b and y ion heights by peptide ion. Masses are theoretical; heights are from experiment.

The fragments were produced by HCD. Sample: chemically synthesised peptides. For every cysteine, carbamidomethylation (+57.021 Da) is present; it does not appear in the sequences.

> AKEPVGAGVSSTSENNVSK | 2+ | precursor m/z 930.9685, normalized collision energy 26
200.139,"16" = b2;
234.145,"18" = y2;
329.182,"31" = b3;
333.213,"5" = y3;
447.256,"3" = y4;
525.303,"13" = b5;
561.299,"7" = y5;
582.325,"6" = b6;
653.362,"16" = b7;
764.866,"3" = b16++;
766.881,"100" = y16++;
777.374,"6" = y7;
809.452,"19" = b9;
814.400,"12" = b17++;
831.402,"29" = y17++;
857.916,"6" = b18++;
878.421,"3" = y8;
896.484,"7" = b10;
965.453,"8" = y9;
1052.485,"27" = y10;
1151.554,"2" = y11;
1208.575,"22" = y12;
1279.612,"8" = y13;
1300.638,"3" = b14;
1336.634,"18" = y14;
1435.702,"2" = y15;
1532.755,"19" = y16;
1627.792,"3" = b17

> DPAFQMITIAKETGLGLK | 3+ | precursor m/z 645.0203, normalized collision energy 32
147.113,"16" = y1;
213.087,"62" = b2;
260.197,"6" = y2;
284.124,"100" = b3;
317.218,"11" = y3;
423.258,"3" = y8++;
431.193,"15" = b4;
458.777,"8" = y9++;
487.324,"8" = y5;
515.319,"10" = y10++;
559.251,"9" = b5;
565.843,"21" = y11++;
588.372,"13" = y6;
622.385,"20" = y12++;
687.905,"61" = y13++;
690.292,"8" = b6;
717.414,"26" = y7;
751.934,"62" = y14++;
803.376,"6" = b7;
825.468,"90" = y15++;
845.509,"28" = y8;
860.987,"66" = y16++;
904.423,"3" = b8;
916.546,"52" = y9;
1017.507,"2" = b9;
1029.630,"25" = y10;
1130.678,"47" = y11;
1243.762,"16" = y12;
1374.802,"11" = y13

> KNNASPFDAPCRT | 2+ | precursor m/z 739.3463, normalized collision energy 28
243.145,"11" = b2;
276.167,"3" = y2;
357.188,"8" = b3;
360.161,"2" = y6++;
428.225,"13" = b4;
436.197,"3" = y3;
482.221,"6" = y8++;
515.257,"31" = b5;
525.737,"2" = y9++;
533.250,"31" = y4;
604.287,"100" = y5;
612.310,"2" = b6;
675.299,"4" = y12++;
679.817,"12" = b12++;
719.314,"11" = y6;
759.378,"3" = b7;
866.383,"5" = y7;
874.405,"32" = b8;
945.442,"8" = b9;
963.435,"93" = y8;
1050.467,"42" = y9;
1121.504,"13" = y10;
1235.547,"16" = y11;
1349.590,"11" = y12

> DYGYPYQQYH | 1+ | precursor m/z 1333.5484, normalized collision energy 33
156.077,"100" = y1;
279.098,"21" = b2;
319.140,"51" = y2;
336.119,"74" = b3;
447.199,"33" = y3;
575.257,"21" = y4;
738.321,"8" = y5;
835.373,"72" = y6

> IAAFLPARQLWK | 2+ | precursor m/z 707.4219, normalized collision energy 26
147.113,"14" = y1;
185.128,"16" = b2;
256.166,"19" = b3;
333.192,"21" = y2;
403.234,"37" = b4;
449.767,"3" = y7++;
506.309,"10" = y8++;
516.318,"14" = b5;
579.843,"5" = y9++;
615.361,"36" = y10++;
634.369,"4" = b11++;
650.880,"20" = y11++;
898.526,"100" = y7;
1011.610,"19" = y8;
1081.652,"25" = b10;
1229.715,"4" = y10;
1267.731,"18" = b11